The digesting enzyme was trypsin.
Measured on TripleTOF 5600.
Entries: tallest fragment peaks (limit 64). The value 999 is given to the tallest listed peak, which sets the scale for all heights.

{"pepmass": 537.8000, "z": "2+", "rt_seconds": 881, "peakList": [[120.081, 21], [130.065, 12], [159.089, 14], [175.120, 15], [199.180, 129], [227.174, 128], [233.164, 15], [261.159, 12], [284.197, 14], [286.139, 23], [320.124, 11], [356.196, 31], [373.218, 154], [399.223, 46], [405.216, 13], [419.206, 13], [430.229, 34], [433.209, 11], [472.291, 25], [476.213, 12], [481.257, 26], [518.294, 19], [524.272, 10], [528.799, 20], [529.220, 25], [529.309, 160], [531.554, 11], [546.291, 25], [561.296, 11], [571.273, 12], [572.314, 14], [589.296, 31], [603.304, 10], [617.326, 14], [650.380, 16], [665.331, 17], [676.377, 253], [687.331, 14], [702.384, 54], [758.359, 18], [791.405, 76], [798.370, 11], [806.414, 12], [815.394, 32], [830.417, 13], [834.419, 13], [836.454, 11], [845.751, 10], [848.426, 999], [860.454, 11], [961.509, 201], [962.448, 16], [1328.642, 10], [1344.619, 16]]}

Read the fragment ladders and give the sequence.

Precursor (2+) at m/z 537.8000: neutral mass 1073.585 Da.

Start at 19.018 (water plus a proton) and follow the y series from the C-terminus:
y1 175.120: +156.102 = R
y3 373.218: +198.098 = a gap, perhaps P + T
y4 472.291: +99.073 = V
y5 529.309: +57.018 = G
y6 676.377: +147.068 = F
y7 791.405: +115.028 = D
y8 848.426: +57.021 = G
y9 961.509: +113.083 = L/I
From: last y ion; to: whole peptide (MH+); difference: 113.08 = L/I

The b ladder begins at 1.007 (a proton) and is read from the N-terminus:
b2 227.174: +226.167 = perhaps L/I + L/I
b3 284.197: +57.023 = G
b4 399.223: +115.026 = D
b5 546.291: +147.068 = F
b 702.384: +156.093 = a gap, perhaps R, or G + V
From the last b ion to the whole peptide (MH+ - H2O): 354.20 = an unresolved gap

Putting the steps together: LLGDFGV[198.098 Da]R. This is not a full sequence. I and L are not distinguished.

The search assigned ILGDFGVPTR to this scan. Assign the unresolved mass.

198.098 = PT (calculated 198.100)
Its calculated mass is 1073.587 Da, and the precursor gives 1073.585.

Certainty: firm
Labelled peaks: 175.120 (y1 +R) | 373.218 (y3 +PT) | 472.291 (y4 +V) | 529.309 (y5 +G) | 676.377 (y6 +F) | 791.405 (y7 +D) | 848.426 (y8 +G) | 961.509 (y9 +L) | 481.257 (y9++) | 227.174 (b2 +IL) | 284.197 (b3 +G) | 399.223 (b4 +D) | 546.291 (b5 +F) | 702.384 (b7 +GV) | 356.196 (y3-NH3) | 830.417 (y8-H2O) | 199.180 (a2) | 518.294 (a5) | 528.799 (parent-H2O++) | 286.139 (int. LGD) | 320.124 (int. GDF) | 433.209 (int. LGDF) | 120.081 (immonium F)